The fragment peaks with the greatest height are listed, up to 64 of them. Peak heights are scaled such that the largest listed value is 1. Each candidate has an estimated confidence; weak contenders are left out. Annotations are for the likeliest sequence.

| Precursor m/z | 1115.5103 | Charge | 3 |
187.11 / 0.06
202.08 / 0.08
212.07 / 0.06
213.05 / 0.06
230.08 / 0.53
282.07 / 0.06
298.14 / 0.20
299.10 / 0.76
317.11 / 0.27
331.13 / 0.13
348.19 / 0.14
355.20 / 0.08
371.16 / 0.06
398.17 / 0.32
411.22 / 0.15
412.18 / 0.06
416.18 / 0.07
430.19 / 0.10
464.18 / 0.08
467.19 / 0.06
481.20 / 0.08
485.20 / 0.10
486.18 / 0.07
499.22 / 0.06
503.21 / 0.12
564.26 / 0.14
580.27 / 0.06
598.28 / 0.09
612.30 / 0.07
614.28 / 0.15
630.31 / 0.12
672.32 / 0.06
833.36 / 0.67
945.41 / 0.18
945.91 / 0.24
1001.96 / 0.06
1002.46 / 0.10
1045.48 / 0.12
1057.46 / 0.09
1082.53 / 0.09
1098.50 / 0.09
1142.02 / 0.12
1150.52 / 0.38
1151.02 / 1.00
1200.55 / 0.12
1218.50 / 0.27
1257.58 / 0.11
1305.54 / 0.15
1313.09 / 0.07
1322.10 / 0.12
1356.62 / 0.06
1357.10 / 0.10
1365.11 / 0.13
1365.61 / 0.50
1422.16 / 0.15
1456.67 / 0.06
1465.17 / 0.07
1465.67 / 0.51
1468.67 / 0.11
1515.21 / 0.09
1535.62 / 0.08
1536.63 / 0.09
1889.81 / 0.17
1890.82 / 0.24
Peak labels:
ion	m/z
y_3 +KNS	348.19
y_5 +TD	564.26
y_8 +PGD	833.36
y_11 +PC(cam)Q	1218.50
y_12 +S	1305.54
y_14 +TE	1535.62
y_17 +PEK	1889.81
y_17++	945.41
y_18++ +L	1001.96
y_21++ +PAE	1150.52
y_25++	1365.11
y_27++ +SL	1465.17
b_2 +ND	230.08
b_3 +S	317.11
b_4 +V	416.18
b_5 +S	503.21
b_10	1045.48
y_21-NH3++	1142.02
y_24-NH3++	1313.09
y_27-NH3++	1456.67
b_2-H2O	212.07
b_2-NH3	213.05
b_3-H2O	299.10
b_4-H2O	398.17
b_5-H2O	485.20
b_5-NH3	486.18
b_6-H2O	598.28
a_2	202.08
internal SV	187.11
internal PAE	298.14
internal SEN	331.13
internal PEK	355.20
internal PGDT	371.16
internal PAEL	411.22
internal SENV	430.19
internal PGDTDK	614.28
internal PEKTES	672.32
y_17++ 13C	945.91
y_18++ 13C	1002.46
y_21++ 13C	1151.02
y_14 13C	1536.63
y_17 13C	1890.82
Likeliest peptide: NDSVSLSENVPAELPEKTESPC(cam)QPGDTDKNS
Match confidence: highly likely
Mods: carbamidomethylation on C22
Molecular formula: C136H218N38O58S
Calculated monoisotopic mass: 3343.4998 Da
Matched intensity: 74%
Cleavages seen: 14 of 30
Observed mass: 3343.509 Da
Order taken from the database: N1-D2, S7-V10, P11-E13, P15-K17, T18-E19, P21-Q23, P24-D26, T27-D28, K29-S31

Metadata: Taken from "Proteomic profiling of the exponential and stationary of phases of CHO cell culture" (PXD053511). Sample from Cricetulus griseus. The sample: strain: CHO-K1GS (non-antibody producing); material: cell pellet; medium: CD FortiCHO with 4 mM L-glutamine; treatment: cycloheximide before harvest; dose: 100 µg/ml for 5 min; time: 96 h (exponential phase). The enzyme used for digestion was trypsin. Acquisition: HCD on Orbitrap Eclipse.